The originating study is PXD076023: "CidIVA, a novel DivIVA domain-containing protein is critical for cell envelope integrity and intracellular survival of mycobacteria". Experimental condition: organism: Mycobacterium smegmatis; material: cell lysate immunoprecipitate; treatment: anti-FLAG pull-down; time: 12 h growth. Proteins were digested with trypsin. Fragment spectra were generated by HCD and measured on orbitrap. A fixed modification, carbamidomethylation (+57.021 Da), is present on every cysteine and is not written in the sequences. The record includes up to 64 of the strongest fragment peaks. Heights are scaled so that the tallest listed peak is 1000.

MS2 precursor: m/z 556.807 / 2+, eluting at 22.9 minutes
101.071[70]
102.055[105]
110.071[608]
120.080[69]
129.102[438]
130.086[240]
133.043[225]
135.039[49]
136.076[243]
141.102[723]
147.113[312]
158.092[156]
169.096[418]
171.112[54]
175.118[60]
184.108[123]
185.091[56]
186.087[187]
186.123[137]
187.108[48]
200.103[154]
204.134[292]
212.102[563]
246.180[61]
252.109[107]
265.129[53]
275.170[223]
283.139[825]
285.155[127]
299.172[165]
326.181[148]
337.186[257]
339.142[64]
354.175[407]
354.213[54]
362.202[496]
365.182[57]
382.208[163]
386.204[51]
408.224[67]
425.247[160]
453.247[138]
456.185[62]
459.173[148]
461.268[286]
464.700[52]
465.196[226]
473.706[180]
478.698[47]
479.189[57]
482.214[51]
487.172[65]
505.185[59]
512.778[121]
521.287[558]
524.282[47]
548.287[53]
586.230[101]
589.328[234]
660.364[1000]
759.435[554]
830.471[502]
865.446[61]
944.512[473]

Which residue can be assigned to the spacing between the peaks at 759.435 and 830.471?
The gap equals 71.036 and corresponds to alanine (A), which has a residue mass of 71.037.

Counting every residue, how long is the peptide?
Residues: 12.

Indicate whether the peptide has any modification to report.
None to report.

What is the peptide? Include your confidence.
APNAVAQVSAGK - high, 99%

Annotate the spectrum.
[(101.071, "imm(Q)"), (129.102, "y1-H2O"), (130.086, "y1-NH3"), (141.102, "a2"), (147.113, "y1"), (158.092, "internal NA-CO"), (169.096, "b2"), (171.112, "internal AV"), (184.108, "internal PN-CO"), (186.087, "internal NA"), (186.123, "y2-H2O"), (187.108, "y2-NH3"), (200.103, "internal AQ"), (204.134, "y2"), (212.102, "internal PN"), (265.129, "b3-H2O"), (275.170, "y3"), (283.139, "b3"), (285.155, "internal NAV"), (299.172, "internal VAQ"), (326.181, "a4"), (354.175, "b4"), (362.202, "y4"), (382.208, "internal PNAV"), (386.204, "internal AQVS"), (425.247, "a5"), (453.247, "b5"), (461.268, "y5"), (512.778, "y11-NH3++"), (521.287, "y11++"), (524.282, "b6"), (548.287, "precursor-NH3++"), (589.328, "y6"), (660.364, "y7"), (759.435, "y8"), (830.471, "y9"), (944.512, "y10")]

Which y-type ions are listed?
y1, y2, y3, y4, y5, y6, y7, y8, y9, y10 and y11.